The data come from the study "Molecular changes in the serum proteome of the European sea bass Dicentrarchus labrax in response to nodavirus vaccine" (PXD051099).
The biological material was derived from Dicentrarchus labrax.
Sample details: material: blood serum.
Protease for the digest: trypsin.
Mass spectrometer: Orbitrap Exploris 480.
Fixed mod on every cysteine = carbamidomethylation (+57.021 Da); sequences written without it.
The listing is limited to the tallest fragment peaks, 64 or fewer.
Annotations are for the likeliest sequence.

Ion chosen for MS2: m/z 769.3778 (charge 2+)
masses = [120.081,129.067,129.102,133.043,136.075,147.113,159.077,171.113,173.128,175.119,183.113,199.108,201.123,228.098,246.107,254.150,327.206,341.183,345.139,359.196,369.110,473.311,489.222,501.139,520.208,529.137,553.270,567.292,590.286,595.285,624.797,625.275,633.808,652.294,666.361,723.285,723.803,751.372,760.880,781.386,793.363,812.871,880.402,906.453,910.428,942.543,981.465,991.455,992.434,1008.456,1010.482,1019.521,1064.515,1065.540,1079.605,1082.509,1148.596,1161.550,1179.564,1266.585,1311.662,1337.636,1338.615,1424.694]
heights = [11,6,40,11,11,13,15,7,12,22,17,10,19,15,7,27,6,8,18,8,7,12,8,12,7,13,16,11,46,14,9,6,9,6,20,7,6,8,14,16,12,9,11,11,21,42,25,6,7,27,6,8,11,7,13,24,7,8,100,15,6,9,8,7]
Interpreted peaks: no ion series assigned
ID: none found
Precursor neutral mass: 1536.741 Da